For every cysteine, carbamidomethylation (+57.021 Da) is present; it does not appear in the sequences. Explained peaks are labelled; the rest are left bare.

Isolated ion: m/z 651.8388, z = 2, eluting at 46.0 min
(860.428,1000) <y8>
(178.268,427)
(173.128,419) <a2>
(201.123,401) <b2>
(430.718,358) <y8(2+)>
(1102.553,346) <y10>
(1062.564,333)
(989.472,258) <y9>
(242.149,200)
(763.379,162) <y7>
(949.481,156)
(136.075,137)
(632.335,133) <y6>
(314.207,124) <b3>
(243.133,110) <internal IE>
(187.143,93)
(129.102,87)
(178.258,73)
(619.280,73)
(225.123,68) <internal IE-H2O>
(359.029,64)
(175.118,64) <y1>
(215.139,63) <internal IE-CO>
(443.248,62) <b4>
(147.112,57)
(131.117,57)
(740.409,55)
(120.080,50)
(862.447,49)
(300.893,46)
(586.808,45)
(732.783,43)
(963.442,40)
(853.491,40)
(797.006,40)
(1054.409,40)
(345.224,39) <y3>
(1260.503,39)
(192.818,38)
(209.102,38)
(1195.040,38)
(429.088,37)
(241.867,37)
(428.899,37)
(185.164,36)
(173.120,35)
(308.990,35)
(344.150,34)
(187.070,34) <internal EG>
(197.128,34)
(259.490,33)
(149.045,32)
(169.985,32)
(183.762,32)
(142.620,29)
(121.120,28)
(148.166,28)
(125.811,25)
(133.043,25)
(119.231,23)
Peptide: TVIEPMASEGLR
How sure: high, 99%
Mods: none; Calculated mass: 1301.6649 Da; Intensity explained: 55%; Bond coverage: 7 of 11; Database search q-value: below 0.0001; Protein match: Calcium-transporting ATPase (ATP2B1, A0A2I3NF68); Residues: 635-646; Measured neutral mass: 1301.663 Da

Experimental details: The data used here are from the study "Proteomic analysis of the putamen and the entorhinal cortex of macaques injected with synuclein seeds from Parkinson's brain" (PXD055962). Recorded for this sample: organism: Papio (baboon). Digested with trypsin. Fragmentation was carried out by HCD, with Orbitrap Fusion Lumos as the instrument.